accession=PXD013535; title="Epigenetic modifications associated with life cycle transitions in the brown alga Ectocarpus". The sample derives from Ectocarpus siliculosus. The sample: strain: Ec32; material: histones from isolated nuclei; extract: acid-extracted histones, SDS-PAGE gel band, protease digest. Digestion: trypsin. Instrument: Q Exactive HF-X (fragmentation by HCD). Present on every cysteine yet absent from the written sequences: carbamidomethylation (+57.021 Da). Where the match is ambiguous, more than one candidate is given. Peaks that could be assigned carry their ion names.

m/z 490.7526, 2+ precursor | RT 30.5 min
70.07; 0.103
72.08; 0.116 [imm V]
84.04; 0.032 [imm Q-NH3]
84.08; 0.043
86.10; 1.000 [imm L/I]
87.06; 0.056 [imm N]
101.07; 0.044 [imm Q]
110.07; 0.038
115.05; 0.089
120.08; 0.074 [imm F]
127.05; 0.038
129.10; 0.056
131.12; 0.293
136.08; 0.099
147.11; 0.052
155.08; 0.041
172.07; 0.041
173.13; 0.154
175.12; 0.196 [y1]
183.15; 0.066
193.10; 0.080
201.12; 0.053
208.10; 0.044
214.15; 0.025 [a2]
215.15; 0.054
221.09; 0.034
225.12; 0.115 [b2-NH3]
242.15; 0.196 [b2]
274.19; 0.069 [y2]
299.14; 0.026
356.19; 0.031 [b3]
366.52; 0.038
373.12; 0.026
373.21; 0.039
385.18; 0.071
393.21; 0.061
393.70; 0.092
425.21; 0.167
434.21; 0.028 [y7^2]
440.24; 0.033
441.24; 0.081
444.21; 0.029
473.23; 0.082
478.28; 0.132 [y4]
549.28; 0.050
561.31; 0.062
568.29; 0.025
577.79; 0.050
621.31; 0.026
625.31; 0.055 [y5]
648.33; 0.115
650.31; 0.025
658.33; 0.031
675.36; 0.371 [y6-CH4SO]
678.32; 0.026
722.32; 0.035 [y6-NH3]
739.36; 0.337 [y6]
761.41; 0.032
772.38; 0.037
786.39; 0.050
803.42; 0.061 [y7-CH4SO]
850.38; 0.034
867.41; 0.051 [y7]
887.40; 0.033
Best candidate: IQNM[+15.9949]GFVR, 99%
Modifications: oxidation on M4
Theoretical neutral mass: 979.4909 Da
Mass error: -0.3 ppm
From protein: Photosystem II stability/assembly factor HCF136 (HCF, D7FML1)
Organism: Ectocarpus siliculosus
Residues whose order the peaks leave open: G5-F6